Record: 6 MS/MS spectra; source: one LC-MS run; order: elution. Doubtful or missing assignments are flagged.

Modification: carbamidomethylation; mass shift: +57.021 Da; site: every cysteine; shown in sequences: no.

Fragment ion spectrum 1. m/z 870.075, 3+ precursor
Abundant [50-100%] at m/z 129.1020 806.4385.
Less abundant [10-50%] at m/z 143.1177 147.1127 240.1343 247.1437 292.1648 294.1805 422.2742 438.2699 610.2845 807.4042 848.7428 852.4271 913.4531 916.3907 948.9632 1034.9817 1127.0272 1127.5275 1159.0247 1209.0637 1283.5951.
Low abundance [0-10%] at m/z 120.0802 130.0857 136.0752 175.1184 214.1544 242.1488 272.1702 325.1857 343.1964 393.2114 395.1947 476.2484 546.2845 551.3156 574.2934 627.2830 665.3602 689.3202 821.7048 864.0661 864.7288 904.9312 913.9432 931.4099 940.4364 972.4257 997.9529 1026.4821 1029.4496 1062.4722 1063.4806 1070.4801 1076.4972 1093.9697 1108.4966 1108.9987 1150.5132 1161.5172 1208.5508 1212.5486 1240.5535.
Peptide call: KYTM(+15.99)GDAPDYDRSQWLNEKFK
Estimated probability: 0.99
Theoretical neutral mass: 2607.2064 Da
Fragment annotation: Imm-F 120.08; y1-H2O 129.10; y1-NH3 130.09; Imm-Y 136.08; y1 147.11; b2 292.16; y2 294.18; b3 393.21; y3 422.27; b4-CH4SO 476.25; y4 551.32; y5 665.36; y12²⁺ 807.40; precursor-CH4SO³⁺ 848.74; precursor-H2O³⁺ 864.07; y14-NH3²⁺ 904.93; y14²⁺ 913.45; b9-CH4SO 931.41; y15-NH3²⁺ 940.44; y15²⁺ 948.96; b16²⁺ 972.43; y16-NH3²⁺ 997.95; y17-NH3²⁺ 1026.48; b17²⁺ 1029.45; y17²⁺ 1034.98; y18-CH4SO²⁺ 1076.50; b18²⁺ 1093.97; y18²⁺ 1108.50; y18²⁺+i 1109.00; y19-CH4SO²⁺ 1127.03; y19-CH4SO²⁺+i 1127.53; y19-NH3²⁺ 1150.51; y19²⁺ 1159.02; y20-CH4SO²⁺ 1208.55; y20²⁺ 1240.55

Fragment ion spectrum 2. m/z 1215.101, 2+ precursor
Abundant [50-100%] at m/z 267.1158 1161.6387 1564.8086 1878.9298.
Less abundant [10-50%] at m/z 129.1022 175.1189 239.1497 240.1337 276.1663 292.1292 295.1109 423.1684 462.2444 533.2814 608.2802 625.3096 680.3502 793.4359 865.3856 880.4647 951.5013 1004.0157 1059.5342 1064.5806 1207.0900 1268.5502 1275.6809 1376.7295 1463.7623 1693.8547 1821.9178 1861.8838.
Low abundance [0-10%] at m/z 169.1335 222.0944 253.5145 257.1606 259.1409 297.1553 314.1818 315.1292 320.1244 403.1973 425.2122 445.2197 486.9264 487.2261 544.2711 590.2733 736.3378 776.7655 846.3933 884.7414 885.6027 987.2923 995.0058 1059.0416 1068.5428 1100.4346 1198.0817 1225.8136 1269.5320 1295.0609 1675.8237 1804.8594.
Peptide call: MYQKGQETSTNPIASIFAWTR
Estimated probability: 0.99
Theoretical neutral mass: 2428.1845 Da; Protein match: Isocitrate dehydrogenase [NADP] cytoplasmic (IDH1, O75874)
Fragment annotation: y1 175.12; internal QK 257.16; y2-NH3 259.14; a2 267.12; y2 276.17; internal YQ 292.13; b2 295.11; internal QKG 314.18; internal GQE 315.13; b3 423.17; y3-NH3 445.22; y3 462.24; y4 533.28; b5-H2O 590.27; b5 608.28; y5 680.35; b6 736.34; y6 793.44; b7 865.39; y7 880.46; y8 951.50; y18-H2O²⁺ 995.01; y18²⁺ 1004.02; y19-H2O²⁺ 1059.04; y19-NH3²⁺ 1059.53; y9 1064.58; y10 1161.64; b11 1268.55; y11 1275.68; y12 1376.73; y13 1463.76; y14 1564.81; y15 1693.85; y16 1821.92; y17 1878.93

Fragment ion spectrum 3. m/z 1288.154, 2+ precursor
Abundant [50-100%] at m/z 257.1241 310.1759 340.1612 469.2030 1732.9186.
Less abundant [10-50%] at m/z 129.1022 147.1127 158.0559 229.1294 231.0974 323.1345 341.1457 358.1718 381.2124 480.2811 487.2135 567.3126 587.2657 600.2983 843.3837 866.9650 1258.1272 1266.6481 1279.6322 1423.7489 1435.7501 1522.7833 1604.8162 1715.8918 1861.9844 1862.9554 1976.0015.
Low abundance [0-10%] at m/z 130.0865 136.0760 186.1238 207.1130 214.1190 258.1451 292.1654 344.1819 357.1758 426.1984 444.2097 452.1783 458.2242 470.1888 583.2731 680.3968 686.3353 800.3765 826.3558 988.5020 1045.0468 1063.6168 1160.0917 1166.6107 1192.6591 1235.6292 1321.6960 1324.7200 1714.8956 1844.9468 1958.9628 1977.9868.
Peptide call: (+43.01)-NVTELNEPLSNEERNLLSVAYK
Estimated probability: 0.99
Theoretical neutral mass: 2574.2926 Da; Protein match: 14-3-3 protein gamma (YWHAG, P61981)
Fragment annotation: y1-H2O 129.10; y1-NH3 130.09; Imm-Y 136.08; y1 147.11; b1 158.06; a2 229.13; internal TE 231.10; b2 257.12; internal SVA 258.15; y2-H2O 292.17; y2 310.18; b3-H2O 340.16; b3-NH3 341.15; internal TEL 344.18; internal ELN 357.18; b3 358.17; y3 381.21; internal LSNE 444.21; internal TELN 458.22; b4-H2O 469.20; b4-NH3 470.19; y4 480.28; b4 487.21; y5 567.31; b5-NH3 583.27; b5 600.30; y6 680.40; b7-NH3 826.36; b7 843.38; y15²⁺ 866.97; y17²⁺ 988.50; y18²⁺ 1045.05; y9 1063.62; y20²⁺ 1160.09; y10 1192.66; precursor-NH3²⁺ 1279.63; y12 1435.75; y13 1522.78; y15-H2O 1714.90; y15-NH3 1715.89; y15 1732.92; y16-NH3 1844.95; y17-NH3 1958.96; y17 1976.00

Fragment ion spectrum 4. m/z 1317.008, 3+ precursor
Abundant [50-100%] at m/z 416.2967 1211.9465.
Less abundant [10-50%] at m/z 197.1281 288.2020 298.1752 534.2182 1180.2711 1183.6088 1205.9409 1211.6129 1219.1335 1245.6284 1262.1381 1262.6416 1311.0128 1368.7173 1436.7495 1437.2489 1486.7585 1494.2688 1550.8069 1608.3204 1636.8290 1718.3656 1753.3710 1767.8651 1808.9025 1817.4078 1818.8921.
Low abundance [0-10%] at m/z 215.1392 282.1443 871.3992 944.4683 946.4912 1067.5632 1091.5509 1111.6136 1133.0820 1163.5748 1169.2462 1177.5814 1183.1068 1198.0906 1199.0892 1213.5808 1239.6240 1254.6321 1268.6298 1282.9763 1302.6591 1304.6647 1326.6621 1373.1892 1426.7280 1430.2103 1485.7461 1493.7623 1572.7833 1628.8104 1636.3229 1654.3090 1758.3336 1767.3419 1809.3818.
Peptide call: LTTPTYGDLNHLVSATMSGVTTCLRFPGQ(+0.98)LNADLRK
Estimated probability: 0.45
Close rivals: LTTPTYGDLNHLVSATMSGVTTCLRFPGQLN(+0.98)ADLRK 0.40
The fragments leave the site open.
Fragment annotation under the best match: b2-H2O 197.13; b2 215.14; b3-H2O 298.18; y3 416.30; internal PTYGD 534.22; b9-H2O 944.47; y19²⁺ 1067.56; y20²⁺ 1133.08; y21²⁺ 1183.61; y33³⁺ 1211.95; b11 1213.58; y22²⁺ 1219.13; y34³⁺ 1245.63; y23²⁺ 1262.64; precursor-H2O³⁺ 1311.01; b12 1326.66; y25²⁺ 1368.72; y26²⁺ 1437.25; y27-NH3²⁺ 1485.75; y27²⁺ 1494.27; y28²⁺ 1550.81; y29²⁺ 1608.32; y30²⁺ 1636.83; y31²⁺ 1718.37; b33-H2O²⁺ 1758.33; b33²⁺ 1767.34; y33-NH3²⁺ 1808.90; y33²⁺ 1817.41

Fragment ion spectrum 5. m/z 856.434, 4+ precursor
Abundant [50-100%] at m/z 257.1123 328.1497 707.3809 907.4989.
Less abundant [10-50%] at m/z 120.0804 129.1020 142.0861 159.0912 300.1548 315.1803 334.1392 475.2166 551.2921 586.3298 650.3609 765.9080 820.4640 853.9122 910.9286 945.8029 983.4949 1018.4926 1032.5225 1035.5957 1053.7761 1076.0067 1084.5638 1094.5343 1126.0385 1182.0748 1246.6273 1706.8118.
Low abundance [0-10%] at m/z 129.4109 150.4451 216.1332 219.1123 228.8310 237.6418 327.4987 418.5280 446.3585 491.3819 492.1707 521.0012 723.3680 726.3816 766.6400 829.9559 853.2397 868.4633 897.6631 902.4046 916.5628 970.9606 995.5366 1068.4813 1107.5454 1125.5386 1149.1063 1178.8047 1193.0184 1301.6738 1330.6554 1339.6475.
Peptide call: (+42.01)-VDAFLGTWKLVDSKNFDDYMKSLGVGFATR
Estimated probability: 0.99
Theoretical neutral mass: 3421.7017 Da; Protein match: Fatty acid-binding protein, heart (FABP3, P05413)
Fragment annotation: Imm-F 120.08; b1 142.09; Imm-W 159.09; internal SK 216.13; internal AF 219.11; b2 257.11; a3 300.15; internal WK 315.18; b3 328.15; internal DAF 334.14; b4 475.22; internal NFDD 492.17; y5 551.29; y6 650.36; y7 707.38; y8 820.46; y15²⁺ 853.91; y16-NH3²⁺ 902.40; y9 907.50; y16²⁺ 910.93; y25³⁺ 945.80; y26³⁺ 983.49; y18²⁺ 1018.49; y27³⁺ 1032.52; y10 1035.60; y19²⁺ 1076.01; y29³⁺ 1094.53; y20²⁺ 1125.54; y20²⁺+i 1126.04; y21²⁺ 1182.07; y23-NH3²⁺ 1330.66; y15 1706.81

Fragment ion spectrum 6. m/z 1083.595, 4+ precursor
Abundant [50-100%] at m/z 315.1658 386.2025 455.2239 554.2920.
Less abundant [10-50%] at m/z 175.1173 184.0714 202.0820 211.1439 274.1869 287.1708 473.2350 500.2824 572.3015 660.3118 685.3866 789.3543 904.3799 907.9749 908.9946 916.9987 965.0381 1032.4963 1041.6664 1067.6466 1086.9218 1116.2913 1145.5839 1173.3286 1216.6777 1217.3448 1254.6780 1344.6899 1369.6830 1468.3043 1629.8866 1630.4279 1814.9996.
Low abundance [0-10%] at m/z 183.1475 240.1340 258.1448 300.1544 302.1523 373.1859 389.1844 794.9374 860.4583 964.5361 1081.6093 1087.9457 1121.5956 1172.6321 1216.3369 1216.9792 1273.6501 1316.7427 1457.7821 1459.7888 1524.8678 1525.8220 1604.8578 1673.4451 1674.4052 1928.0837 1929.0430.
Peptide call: (+43.01)-SALASVIMGLSPILGKDNTIEHLLPLFLAQLKDECPEVR
Estimated probability: 0.90
Theoretical neutral mass: 4330.3069 Da; Protein match: Serine/threonine-protein phosphatase 2A 65 kDa regulatory subunit A alpha isoform (PPP2R1A, P30153)
Fragment annotation: y1 175.12; internal PI-CO 183.15; b2-H2O 184.07; b2 202.08; internal PI 211.14; internal ASV-H2O 240.13; internal ASV 258.14; y2 274.19; a3 287.17; internal IMG 302.15; b3 315.17; b4 386.20; internal MGLS 389.18; b5-H2O 455.22; b5 473.24; y4 500.28; b6-H2O 554.29; b6 572.30; y5 660.31; b7 685.39; y6 789.35; y7 904.38; y15²⁺ 907.97; y28³⁺ 1086.92; y31³⁺ 1172.63; y28²⁺ 1629.89

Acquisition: Sample origin: Homo sapiens. Experimental condition: clinical group: histologically normal; time: fetal; material: testis; extract: basic reversed-phase peptide fractionation; method: basic reversed-phase fractionation, LTQ Orbitrap Elite; fraction: 03. The peptides result from digestion with trypsin. How were the ions fragmented? By HCD.